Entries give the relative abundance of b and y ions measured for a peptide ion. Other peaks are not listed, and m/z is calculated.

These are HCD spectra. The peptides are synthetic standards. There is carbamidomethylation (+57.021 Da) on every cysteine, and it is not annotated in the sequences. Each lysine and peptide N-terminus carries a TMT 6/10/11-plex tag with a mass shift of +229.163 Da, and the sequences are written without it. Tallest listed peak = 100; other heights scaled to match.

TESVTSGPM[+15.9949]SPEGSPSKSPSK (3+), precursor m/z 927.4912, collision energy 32
331.218 32 b1
376.276 28 y1
460.260 60 b2
463.308 8 y2
502.829 12 y5^2+
547.292 72 b3
560.361 100 y3
594.871 100 y7^2+
638.387 24 y8^2+
646.361 84 b4
647.393 80 y4
666.898 60 y9^2+
731.419 4 y10^2+
747.409 64 b5
779.946 96 y11^2+
823.462 28 y12^2+
834.441 52 b6
891.462 96 b7
945.506 4 y14^2+
974.017 4 y15^2+
988.515 8 b8
1004.650 12 y5
1017.533 4 y16^2+
1068.056 8 y17^2+
1091.682 12 y6
1135.550 8 b9
1159.583 20 b19^2+
1188.735 64 y7
1222.582 8 b10
1275.767 8 y8
1332.789 20 y9
1461.831 8 y10
1558.884 28 y11
1645.916 4 y12

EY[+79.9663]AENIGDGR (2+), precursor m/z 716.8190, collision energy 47
175.119 19 y1
232.140 100 y2
347.167 3 y3
359.213 24 b1
404.189 7 y4
517.273 3 y5
602.242 12 b2
631.316 5 y6
673.280 8 b3
760.358 1 y7
802.322 8 b4
831.396 1 y8
916.365 8 b5

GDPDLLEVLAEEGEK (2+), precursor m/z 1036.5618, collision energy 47
287.192 17 b1
376.276 17 y1
402.219 100 b2
499.271 2 b3
505.318 2 y2
562.340 7 y3
614.298 49 b4
673.374 1 y10^2+
691.382 3 y4
727.382 12 b5
820.425 2 y5
840.466 6 b6
891.462 2 y6
969.509 9 b7
1004.546 1 y7
1068.578 2 b8

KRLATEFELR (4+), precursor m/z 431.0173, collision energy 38
175.119 73 y1
248.515 10 b2^3+
282.661 2 y4^2+
286.209 3 b3^3+
288.203 100 y2
294.218 9 b1^2+
309.888 2 b4^3+
343.571 6 b5^3+
372.268 5 b2^2+
386.585 45 b6^3+
417.246 35 y3
428.810 2 b3^2+
435.608 14 b7^3+
464.329 2 b4^2+
478.622 12 b8^3+
514.853 5 b5^2+
516.317 10 b9^3+
564.314 38 y4
579.374 47 b6^2+
652.908 10 b7^2+
693.357 12 y5
717.429 6 b8^2+
794.404 8 y6
865.441 5 y7
978.525 4 y8

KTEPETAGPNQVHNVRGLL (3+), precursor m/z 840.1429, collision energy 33
294.218 6 b1^2+
344.742 5 b2^2+
404.743 14 y7^2+
409.263 86 b3^2+
457.789 10 b4^2+
458.309 18 y4
522.310 42 b5^2+
557.377 15 y5
572.834 59 b6^2+
587.428 17 b1
608.353 53 b7^2+
623.854 42 y11^2+
636.864 72 b8^2+
652.365 32 y12^2+
671.420 40 y6
685.390 7 b9^2+
687.884 11 y13^2+
738.408 11 y14^2+
742.411 34 b10^2+
806.441 43 b11^2+
808.479 100 y7
817.518 37 b3
851.455 14 y16^2+
855.975 24 b12^2+
907.547 31 y8
924.504 11 b13^2+
981.526 8 b14^2+
1031.060 4 b15^2+
1035.606 16 y9
1043.614 14 b5
1144.661 11 b6
1149.649 8 y10
1215.698 19 b7
1246.702 18 y11
1272.720 18 b8
1303.723 29 y12
1374.760 10 y13
1475.808 5 y14
1701.903 6 y16

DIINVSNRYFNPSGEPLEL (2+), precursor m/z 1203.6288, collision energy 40
132.102 3 y1
261.145 6 y2
345.197 100 b1
374.229 2 y3
458.281 51 b2
471.281 17 y4
571.365 26 b3
652.862 2 b9^2+
685.408 33 b4
726.396 4 b10^2+
783.417 14 b11^2+
784.477 15 b5
831.944 2 b12^2+
841.430 3 y8
871.509 5 b6
875.460 4 b13^2+
903.970 9 b14^2+
968.492 17 b15^2+
985.552 4 b7
1017.018 5 b16^2+
1073.560 3 b17^2+
1138.081 2 b18^2+
1141.653 2 b8
1535.749 1 y13
1565.827 4 b11
1622.781 3 y14
1721.849 2 y15
1835.892 3 y16
1935.976 2 b15
1948.976 2 y17

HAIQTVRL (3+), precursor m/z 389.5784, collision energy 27
132.102 3 y1
184.118 10 b1^2+
219.637 13 b2^2+
276.179 4 b3^2+
288.203 7 y2
308.692 3 y5^2+
340.208 6 b4^2+
367.229 48 b1
387.271 9 y3
438.266 100 b2
440.266 5 b6^2+
488.319 44 y4
551.350 25 b3
616.378 69 y5
729.462 4 y6

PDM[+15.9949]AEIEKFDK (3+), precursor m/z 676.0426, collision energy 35
327.223 1 b1
376.276 100 y1
442.250 69 b2
491.303 12 y2
498.318 36 y4^2+
562.839 11 y5^2+
589.285 2 b3
619.381 27 y6^2+
638.371 18 y3
683.903 8 y7^2+
694.878 7 b8^2+
719.421 22 y8^2+
768.413 3 b9^2+
789.365 5 b5
792.939 12 y9^2+
825.926 11 b10^2+
1124.672 3 y5
1237.756 2 y6

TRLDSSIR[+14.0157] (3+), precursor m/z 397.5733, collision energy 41
189.135 100 y1
244.163 26 b2^2+
300.705 2 b3^2+
302.219 17 y2
331.218 25 b1
358.219 52 b4^2+
389.251 24 y3
401.735 8 b5^2+
430.751 5 y7^2+
445.251 7 b6^2+
476.283 63 y4
487.319 2 b2
501.793 1 b7^2+
591.310 33 y5
600.403 1 b3
704.394 17 y6
802.462 1 b5
889.494 1 b6

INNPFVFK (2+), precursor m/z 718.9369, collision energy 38
343.254 86 b1
376.276 91 y1
457.297 69 b2
523.344 98 y2
571.340 100 b3
622.413 41 y3
668.393 11 b4
769.481 11 y4
815.461 28 b5
866.534 60 y5
914.530 22 b6
980.577 8 y6
1061.598 8 b7
1094.620 13 y7

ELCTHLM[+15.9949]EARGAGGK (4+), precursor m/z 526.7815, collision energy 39
217.152 6 y2^2+
245.663 2 y3^2+
359.213 38 b1
376.276 15 y1
387.743 6 y6^2+
423.261 100 y7^2+
433.297 17 y2
435.721 79 b5^2+
457.917 9 y11^3+
472.297 45 b2
487.783 38 y8^2+
490.319 42 y3
492.263 23 b6^2+
515.257 2 b11^3+
561.300 32 y9^2+
565.780 8 b7^2+
617.842 26 y10^2+
618.377 32 y5
630.302 6 b8^2+
632.328 43 b3
686.372 6 y11^2+
733.375 53 b4
870.434 6 b5

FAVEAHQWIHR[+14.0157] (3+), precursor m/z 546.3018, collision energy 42
163.600 1 y2^2+
189.135 87 y1
326.194 21 y2
377.239 25 b1
439.278 22 y3
442.745 11 b6^2+
445.741 5 y6^2+
448.276 57 b2
481.259 2 y7^2+
506.774 12 b7^2+
547.344 49 b3
599.814 2 b8^2+
625.357 37 y4
676.387 100 b4
747.424 56 b5
753.415 26 y5
884.483 4 b6
890.474 4 y6
961.511 2 y7
1090.554 2 y8